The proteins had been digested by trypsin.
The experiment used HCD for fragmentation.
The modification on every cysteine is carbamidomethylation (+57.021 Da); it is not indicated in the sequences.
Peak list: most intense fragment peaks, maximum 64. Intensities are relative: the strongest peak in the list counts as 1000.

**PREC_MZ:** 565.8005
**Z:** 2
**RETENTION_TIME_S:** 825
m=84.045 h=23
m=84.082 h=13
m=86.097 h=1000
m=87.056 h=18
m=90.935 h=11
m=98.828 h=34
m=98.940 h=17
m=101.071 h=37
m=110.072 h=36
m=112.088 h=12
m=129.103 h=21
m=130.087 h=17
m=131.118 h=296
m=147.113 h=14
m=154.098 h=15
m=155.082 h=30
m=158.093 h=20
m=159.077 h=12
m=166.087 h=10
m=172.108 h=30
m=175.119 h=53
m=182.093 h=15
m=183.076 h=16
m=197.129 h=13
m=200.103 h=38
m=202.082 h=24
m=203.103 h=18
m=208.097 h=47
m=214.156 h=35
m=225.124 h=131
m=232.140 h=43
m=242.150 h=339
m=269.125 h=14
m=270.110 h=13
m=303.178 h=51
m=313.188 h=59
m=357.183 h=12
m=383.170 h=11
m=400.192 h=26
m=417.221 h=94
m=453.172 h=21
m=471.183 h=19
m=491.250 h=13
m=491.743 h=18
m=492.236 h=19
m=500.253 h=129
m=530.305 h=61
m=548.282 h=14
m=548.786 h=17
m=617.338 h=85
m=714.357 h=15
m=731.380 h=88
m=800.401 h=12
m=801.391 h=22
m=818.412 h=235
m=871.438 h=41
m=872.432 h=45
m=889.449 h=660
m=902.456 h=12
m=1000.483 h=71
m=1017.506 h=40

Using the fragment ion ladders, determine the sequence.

The precursor sits at m/z 565.8005 with charge 2+, so the neutral mass is 1129.586 Da.

y ladder, starting at 19.018 for water plus a proton, read from the C-terminus:
y1 175.119: +156.101 = R
y2 232.140: +57.021 = G
y3 303.178: +71.038 = A
y4 417.221: +114.043 = N
y5 530.305: +113.084 = L/I
y6 617.338: +87.033 = S
y7 731.380: +114.042 = N
y8 818.412: +87.032 = S
y9 889.449: +71.037 = A
y10 1017.506: +128.057 = Q
Remainder from the last y ion to MH+: 113.09 = L/I

b-ion ladder, read starting at the N-terminus, from a single proton (1.007):
b2 242.150: +241.143 = a gap (could be L/I + Q, in either order)
b3 313.188: +71.038 = A

The matching peptide is IQASNSLNAGR; 1129.584 Da is its calculated mass. Telling L from I takes more than these masses.

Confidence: 0.99
Assignments: imm Q-NH3 at 84.045; imm L/I at 86.097; imm N at 87.056; imm Q at 101.071; imm R-NH3 at 112.088; y1-NH3+ at 158.093; internal-AS at 159.077; internal-QA-CO at 172.108; y1+ at 175.119; internal-QA at 200.103; internal-SN at 202.082; a2+ at 214.156; b2-NH3+ at 225.124; y2+ at 232.140; b2+ at 242.150; y3+ at 303.178; b3+ at 313.188; y4-NH3+ at 400.192; y4+ at 417.221; y10-H2O++ at 500.253; y5+ at 530.305; y6+ at 617.338; y7-NH3+ at 714.357; y7+ at 731.380; y8-H2O+ at 800.401; y8-NH3+ at 801.391; y8+ at 818.412; y9-H2O+ at 871.438; y9+ at 889.449; y10-NH3+ at 1000.483; y10+ at 1017.506